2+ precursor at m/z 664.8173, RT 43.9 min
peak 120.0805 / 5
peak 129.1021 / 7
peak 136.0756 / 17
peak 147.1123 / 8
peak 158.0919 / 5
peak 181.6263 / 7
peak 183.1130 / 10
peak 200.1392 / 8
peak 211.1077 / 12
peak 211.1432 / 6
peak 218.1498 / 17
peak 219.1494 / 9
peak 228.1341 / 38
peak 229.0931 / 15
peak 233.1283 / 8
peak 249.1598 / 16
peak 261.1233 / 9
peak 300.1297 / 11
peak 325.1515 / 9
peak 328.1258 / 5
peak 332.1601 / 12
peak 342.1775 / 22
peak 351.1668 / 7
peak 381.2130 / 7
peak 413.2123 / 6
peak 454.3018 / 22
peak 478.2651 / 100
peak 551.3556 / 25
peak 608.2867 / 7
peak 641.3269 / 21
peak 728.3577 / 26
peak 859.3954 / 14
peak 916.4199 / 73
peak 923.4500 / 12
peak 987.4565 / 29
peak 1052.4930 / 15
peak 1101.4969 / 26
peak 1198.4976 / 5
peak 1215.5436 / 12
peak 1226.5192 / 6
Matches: {"INNAGMSYPYAK": "firm, 99%"}
Modifications: none; Formula: C59H89N15O18S; Monoisotopic mass: 1327.6231 Da; Share of listed intensity explained: 75%; Neutral mass: 1327.620 Da; Order not shown by the fragments: none
What each peak is: [(129.1021, "y1-H2O"), (136.0756, "Y immonium"), (147.1123, "y1"), (200.1392, "a2"), (211.1077, "b2-NH3"), (218.1498, "y2"), (228.1341, "b2"), (229.0931, "int(NN)"), (233.1283, "int(YP-CO)"), (261.1233, "int(YP)"), (300.1297, "int(NNA)"), (325.1515, "b3-NH3"), (332.1601, "int(PYA)"), (342.1775, "b3"), (381.2130, "y3"), (413.2123, "b4"), (478.2651, "y4"), (641.3269, "y5"), (728.3577, "y6"), (859.3954, "y7"), (916.4199, "y8"), (987.4565, "y9"), (1101.4969, "y10"), (1215.5436, "y11")]

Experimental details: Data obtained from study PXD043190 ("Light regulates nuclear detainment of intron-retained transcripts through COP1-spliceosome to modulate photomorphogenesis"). The sample originates from Arabidopsis thaliana. Sample conditions: genotype: DCS2 overexpression (YFP tag); treatment: immunoprecipitation bait DCS2 (YFP tag). Digested with trypsin. How were the spectra acquired? On Orbitrap Fusion, using HCD.